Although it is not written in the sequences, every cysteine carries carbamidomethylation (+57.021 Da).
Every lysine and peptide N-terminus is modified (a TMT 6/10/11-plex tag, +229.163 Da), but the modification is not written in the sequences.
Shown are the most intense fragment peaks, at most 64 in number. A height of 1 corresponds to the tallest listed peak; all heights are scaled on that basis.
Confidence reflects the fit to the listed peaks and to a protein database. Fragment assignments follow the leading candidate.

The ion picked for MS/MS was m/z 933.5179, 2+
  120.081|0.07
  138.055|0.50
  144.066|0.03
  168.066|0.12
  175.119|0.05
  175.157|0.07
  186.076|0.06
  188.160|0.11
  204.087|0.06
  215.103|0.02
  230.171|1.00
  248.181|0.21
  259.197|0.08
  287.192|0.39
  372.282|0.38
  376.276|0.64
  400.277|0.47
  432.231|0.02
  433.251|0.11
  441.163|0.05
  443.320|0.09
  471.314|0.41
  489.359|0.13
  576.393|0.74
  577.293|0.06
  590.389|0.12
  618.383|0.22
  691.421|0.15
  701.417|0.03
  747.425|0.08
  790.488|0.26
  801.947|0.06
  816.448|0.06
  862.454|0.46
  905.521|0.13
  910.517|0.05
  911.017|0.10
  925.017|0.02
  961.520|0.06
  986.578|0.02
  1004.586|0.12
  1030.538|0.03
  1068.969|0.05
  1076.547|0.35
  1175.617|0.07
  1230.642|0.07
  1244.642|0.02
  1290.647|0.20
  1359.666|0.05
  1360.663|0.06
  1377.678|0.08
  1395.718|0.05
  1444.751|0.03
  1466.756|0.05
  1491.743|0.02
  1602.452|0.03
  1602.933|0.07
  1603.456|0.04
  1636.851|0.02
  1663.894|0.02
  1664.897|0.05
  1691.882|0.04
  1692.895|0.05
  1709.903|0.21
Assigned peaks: 230.17 is tag ion, 576.39 is y3, 376.28 is y1, 400.28 is b2, 862.45 is b6, 471.31 is b3, 287.19 is b1, 372.28 is a2, 1076.55 is b8, 790.49 is y5, 618.38 is b4, 1290.65 is b10, 691.42 is y4, 905.52 is y6, 489.36 is y2, 1004.59 is y7, 590.39 is a4, 443.32 is a3, 259.20 is a1, 1377.68 is b11, 747.43 is b5, 120.08 is imm(F), 1230.64 is y9-H2O, 1175.62 is b9, 961.52 is b7, 1360.66 is b11-H2O iso1, 1395.72 is y10, 1466.76 is y11, 1359.67 is b11-H2O, 986.58 is y7-H2O, 215.10 is int. DV
Peptide candidates:
1. GLAFT[Formyl]DVDVDSIK, 90%
Calculated monoisotopic mass: 1865.0188 Da; Precursor error: +1.3 ppm; Protein: Fibronectin (FN1, P02751); Protein positions: 1728-1740; Organism: Homo sapiens; Neutral mass: 1865.021 Da

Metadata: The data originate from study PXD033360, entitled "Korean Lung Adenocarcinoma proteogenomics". In terms of species, the sample is from Homo sapiens. enzyme=trypsin. Note that the data were acquired on Q Exactive with HCD fragmentation.